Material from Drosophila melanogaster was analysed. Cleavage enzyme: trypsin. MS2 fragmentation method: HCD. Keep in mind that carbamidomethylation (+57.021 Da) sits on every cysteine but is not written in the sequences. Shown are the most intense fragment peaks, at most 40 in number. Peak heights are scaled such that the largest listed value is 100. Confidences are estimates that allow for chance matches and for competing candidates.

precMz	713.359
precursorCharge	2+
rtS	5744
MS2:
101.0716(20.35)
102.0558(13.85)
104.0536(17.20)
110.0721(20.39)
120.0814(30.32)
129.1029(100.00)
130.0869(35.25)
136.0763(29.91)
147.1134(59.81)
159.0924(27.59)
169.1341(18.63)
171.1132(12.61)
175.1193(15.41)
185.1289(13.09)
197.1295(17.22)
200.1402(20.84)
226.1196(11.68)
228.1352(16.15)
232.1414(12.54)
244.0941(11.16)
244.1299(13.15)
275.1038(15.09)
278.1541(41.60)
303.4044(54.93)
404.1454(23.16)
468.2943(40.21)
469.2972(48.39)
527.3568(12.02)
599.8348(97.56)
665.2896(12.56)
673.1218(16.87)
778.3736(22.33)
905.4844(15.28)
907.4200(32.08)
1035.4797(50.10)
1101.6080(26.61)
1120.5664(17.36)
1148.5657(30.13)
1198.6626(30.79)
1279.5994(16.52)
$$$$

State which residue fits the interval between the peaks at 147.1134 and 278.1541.
The residue mass of methionine (M) is 131.0405, which matches the gap of 131.0407.

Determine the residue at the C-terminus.
Residue: lysine (K).

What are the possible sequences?
RDEYTLEQIMK (confidence 0.99)

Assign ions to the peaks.
129.1029 y1-H2O, 147.1134 y1, 1035.4797 b8, 278.1541 y2, 130.0869 y1-NH3, 907.4200 b7, 1148.5657 b9, 136.0763 imm. Y, 778.3736 b6, 101.0716 imm. Q, 1120.5664 a9, 104.0536 imm. M, 1279.5994 b10, 102.0558 imm. E, 665.2896 b5

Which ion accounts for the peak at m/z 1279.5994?
The peak at m/z 1279.5994 is b10: the first 10 residues (RDEYTLEQIM), charge 1+.

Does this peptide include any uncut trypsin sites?
Total missed: 1 (after R1).

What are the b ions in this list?
b5, b6, b7, b8, b9 and b10.